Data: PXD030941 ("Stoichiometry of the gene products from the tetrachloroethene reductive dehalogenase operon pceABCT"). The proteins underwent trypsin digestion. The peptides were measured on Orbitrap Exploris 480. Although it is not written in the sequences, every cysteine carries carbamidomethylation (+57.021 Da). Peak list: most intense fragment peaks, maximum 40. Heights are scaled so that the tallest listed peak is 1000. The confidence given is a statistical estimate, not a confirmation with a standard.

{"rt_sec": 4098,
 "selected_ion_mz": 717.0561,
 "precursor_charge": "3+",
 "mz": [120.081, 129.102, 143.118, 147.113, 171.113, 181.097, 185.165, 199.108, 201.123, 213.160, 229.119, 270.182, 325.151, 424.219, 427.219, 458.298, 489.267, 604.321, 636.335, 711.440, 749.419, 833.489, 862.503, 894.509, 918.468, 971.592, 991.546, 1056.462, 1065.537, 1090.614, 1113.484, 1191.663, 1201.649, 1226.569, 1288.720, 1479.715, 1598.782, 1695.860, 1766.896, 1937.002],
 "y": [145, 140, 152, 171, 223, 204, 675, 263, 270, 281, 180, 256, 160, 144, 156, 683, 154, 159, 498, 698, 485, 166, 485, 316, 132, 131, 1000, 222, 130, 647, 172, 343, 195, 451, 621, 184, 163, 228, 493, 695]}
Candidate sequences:
* VLGIAAEEEHEFLPGVPTLK | 0.90
Modifications: none; Monoisotopic mass: 2148.1467 Da; Error: -0.1 ppm; Matched intensity: 36%; Backbone bonds with an ion: 8 of 19; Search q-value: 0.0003; Observed mass: 2148.146 Da
Annotation:
y7: 711.440
y18: 1937.002
y4: 458.298
a2: 185.165
y16: 1766.896
b2: 213.160
b3: 270.182
y15: 1695.860
y1: 147.113
F immonium: 120.081
y1-H2O: 129.102
y9: 971.592